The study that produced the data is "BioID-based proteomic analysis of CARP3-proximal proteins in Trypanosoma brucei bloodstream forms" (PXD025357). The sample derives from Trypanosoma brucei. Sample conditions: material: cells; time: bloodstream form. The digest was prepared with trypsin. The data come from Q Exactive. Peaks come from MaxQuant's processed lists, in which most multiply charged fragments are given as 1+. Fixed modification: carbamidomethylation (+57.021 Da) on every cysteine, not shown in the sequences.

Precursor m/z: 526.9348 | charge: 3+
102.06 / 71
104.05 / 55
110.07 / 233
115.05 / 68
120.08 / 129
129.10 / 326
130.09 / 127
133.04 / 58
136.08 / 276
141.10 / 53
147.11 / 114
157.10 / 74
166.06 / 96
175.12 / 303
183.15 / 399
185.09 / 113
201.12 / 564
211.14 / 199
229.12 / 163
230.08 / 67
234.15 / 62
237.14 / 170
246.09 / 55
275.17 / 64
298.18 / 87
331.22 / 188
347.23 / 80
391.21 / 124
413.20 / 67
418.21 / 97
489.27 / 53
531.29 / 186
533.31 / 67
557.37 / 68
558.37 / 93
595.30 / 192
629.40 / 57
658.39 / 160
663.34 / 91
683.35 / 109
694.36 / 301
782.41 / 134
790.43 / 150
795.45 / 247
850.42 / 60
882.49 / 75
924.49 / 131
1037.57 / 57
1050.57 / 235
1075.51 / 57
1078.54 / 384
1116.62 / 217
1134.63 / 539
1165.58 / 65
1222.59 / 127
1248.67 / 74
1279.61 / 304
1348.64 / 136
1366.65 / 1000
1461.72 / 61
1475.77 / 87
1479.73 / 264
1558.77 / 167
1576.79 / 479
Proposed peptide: GGDTNPLEHVGVVER (very high)
Modifications: none
Mass error: +1.8 ppm
Matched intensity: 20%
Backbone bonds with an ion: 9 of 14
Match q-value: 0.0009
Organism: Trypanosoma brucei
Measured neutral mass: 1577.783 Da
Residues whose order the peaks leave open: V10-E14
Ion assignments: Imm-E 102.06; Imm-H 110.07; b2 115.05; y1 175.12; b3 230.08; y6 658.39; y7 795.45; y8 924.49; y9 1037.57; y10-H2O 1116.62; y10 1134.63; y11 1248.67